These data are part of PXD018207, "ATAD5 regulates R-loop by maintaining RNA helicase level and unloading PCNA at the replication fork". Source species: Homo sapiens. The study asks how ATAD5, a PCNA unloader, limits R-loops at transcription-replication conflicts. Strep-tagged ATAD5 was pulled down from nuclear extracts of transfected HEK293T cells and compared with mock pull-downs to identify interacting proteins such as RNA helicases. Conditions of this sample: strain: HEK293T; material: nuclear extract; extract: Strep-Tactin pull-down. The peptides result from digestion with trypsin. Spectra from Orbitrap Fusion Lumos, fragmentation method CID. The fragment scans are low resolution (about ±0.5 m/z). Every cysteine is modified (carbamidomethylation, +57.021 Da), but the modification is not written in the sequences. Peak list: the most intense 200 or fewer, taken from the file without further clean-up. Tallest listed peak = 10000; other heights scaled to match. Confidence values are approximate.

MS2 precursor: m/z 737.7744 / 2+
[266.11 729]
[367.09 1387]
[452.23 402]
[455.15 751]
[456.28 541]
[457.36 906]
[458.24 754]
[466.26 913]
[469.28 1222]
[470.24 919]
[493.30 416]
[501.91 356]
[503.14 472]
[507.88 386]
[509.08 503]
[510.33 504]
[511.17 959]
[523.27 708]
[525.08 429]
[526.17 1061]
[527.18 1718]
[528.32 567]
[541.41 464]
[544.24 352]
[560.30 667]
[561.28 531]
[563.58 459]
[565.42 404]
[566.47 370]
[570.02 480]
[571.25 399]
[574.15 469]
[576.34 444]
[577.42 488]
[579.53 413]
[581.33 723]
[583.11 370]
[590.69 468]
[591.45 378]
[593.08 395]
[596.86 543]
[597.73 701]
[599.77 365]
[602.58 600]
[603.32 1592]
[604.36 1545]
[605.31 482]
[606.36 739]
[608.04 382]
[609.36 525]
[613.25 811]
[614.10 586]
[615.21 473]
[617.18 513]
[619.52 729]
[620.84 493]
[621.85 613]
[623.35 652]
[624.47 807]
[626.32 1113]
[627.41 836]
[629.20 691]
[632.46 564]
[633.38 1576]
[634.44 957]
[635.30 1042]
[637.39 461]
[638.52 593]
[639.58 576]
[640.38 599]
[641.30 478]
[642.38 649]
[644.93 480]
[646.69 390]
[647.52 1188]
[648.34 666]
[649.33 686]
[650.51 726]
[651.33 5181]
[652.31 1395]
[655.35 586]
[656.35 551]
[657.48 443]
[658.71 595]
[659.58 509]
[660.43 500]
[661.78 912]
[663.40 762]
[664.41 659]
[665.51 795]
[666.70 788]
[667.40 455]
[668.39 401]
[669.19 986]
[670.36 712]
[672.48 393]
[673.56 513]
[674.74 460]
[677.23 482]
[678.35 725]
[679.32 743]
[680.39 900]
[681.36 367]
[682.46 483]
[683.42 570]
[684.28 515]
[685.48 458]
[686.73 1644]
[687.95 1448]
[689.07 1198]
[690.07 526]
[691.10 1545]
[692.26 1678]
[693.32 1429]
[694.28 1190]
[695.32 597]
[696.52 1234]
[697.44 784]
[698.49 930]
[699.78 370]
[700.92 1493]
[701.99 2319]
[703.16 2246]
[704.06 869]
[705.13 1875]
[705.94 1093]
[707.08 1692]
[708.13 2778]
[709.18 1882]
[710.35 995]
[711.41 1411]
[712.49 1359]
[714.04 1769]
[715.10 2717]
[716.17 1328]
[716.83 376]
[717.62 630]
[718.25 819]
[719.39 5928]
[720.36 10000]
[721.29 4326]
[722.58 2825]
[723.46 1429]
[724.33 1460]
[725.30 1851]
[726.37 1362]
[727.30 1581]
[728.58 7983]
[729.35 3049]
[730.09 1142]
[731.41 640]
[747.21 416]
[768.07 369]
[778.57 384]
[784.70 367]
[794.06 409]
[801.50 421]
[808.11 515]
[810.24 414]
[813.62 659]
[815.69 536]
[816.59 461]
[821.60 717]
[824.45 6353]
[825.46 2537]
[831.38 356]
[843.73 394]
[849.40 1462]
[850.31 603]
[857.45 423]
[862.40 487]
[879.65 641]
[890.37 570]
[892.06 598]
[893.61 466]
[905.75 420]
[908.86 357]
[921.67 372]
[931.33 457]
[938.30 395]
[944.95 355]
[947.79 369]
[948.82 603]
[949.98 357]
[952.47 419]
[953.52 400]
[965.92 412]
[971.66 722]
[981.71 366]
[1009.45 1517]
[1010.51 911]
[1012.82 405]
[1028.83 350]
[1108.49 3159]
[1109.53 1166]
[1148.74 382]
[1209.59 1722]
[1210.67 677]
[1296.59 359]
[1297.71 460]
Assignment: TTCCQPTCLSSC
P(correct): 99%
Competing matches: none in contention
Formula: C54H91N17O23S4; Cleavages seen: 7 of 11; Taxon: Homo sapiens; Measured neutral mass: 1473.534 Da; Order not fixed by the main ion series: T1-C4, L9-S10
Fragment assignments:
- prec-H2O(2+), 728.58
- y7, 824.45
- b5, 651.33
- y7 M+1, 825.46
- b10, 1209.59
- y6, 727.30
- b5-H2O, 633.38
- b8, 1009.45
- b7, 849.40
- b5 M+1, 652.31
- y5, 626.32
- y4, 466.26
- b8 M+1, 1010.51
- y2, 266.11
- b4, 523.27
- b10 M+1, 1210.67
- a5, 623.35
- b7 M+1, 850.31
- y8, 952.47
- b11, 1296.59
- b7-H2O, 831.38